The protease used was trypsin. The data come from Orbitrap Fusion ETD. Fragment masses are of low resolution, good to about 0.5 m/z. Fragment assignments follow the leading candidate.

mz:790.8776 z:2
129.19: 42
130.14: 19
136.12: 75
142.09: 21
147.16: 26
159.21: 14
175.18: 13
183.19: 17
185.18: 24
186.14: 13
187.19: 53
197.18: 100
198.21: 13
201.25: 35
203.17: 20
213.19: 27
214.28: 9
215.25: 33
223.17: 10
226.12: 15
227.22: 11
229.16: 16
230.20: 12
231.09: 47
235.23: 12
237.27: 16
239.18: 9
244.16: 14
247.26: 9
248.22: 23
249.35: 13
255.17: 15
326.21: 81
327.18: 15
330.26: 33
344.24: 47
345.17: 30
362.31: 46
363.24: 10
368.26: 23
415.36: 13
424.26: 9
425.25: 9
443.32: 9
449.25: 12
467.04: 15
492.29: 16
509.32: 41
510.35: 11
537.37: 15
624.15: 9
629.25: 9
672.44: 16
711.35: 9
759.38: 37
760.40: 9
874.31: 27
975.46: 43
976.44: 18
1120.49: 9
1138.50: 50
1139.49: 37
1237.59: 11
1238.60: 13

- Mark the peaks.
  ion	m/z
y1-H2O	129.19
Y immonium	136.12
y1	147.16
a2	187.19
b2-H2O	197.18
b2	215.25
y2	248.22
b3-H2O	326.21
b3	344.24
y3	362.31
y3+i	363.24
a4	415.36
b4	443.32
y4-NH3	492.29
y4	509.32
y4+i	510.35
y5	672.44
y6	759.38
y6+i	760.40
y7	874.31
y8	975.46
y8+i	976.44
y9-H2O	1120.49
y9	1138.50
y9+i	1139.49
y10	1237.59

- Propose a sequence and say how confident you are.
  ITEVYTDSYFNTK (high)

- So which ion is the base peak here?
  m/z 197.18 = b2-H2O; the first 2 residues (IT), charge 1+ after loss of water.